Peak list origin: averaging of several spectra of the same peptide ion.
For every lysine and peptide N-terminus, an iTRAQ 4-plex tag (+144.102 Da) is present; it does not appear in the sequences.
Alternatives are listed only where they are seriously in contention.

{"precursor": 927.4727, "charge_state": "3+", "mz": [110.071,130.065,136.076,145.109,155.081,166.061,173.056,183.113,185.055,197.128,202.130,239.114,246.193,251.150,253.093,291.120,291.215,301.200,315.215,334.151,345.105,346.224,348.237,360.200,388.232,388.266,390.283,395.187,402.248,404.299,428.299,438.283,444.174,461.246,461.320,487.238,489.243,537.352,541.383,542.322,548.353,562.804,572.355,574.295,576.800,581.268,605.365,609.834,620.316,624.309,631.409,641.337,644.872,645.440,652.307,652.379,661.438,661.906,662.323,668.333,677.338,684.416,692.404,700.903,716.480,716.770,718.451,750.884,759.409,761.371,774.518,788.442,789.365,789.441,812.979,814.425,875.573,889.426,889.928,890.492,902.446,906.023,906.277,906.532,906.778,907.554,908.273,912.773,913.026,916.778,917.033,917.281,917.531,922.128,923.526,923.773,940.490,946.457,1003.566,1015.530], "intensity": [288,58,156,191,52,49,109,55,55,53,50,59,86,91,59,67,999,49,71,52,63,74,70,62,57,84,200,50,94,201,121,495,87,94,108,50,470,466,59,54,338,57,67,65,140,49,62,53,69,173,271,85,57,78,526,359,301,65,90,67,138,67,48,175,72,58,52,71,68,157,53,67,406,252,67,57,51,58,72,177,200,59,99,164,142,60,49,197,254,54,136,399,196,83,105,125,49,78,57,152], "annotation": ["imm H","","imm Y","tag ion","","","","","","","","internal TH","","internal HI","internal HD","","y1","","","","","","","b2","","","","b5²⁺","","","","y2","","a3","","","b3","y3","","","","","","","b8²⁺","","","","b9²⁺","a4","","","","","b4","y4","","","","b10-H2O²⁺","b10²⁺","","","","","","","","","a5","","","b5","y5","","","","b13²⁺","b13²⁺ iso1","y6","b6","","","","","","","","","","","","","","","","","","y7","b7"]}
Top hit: TNEYHIIHSNFYNLTHDVFK
ID confidence: 99%
Modified residues: only the fixed ones
Molecular formula: C123[13C]6H186N32[15N]2O35
Backbone bonds with an ion: 16 of 19
Protein's organism: Plasmodium falciparum
Order not shown by the fragments: T1-N2, F11-N13

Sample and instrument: Sample species: Plasmodium falciparum. The fragmentation method was HCD.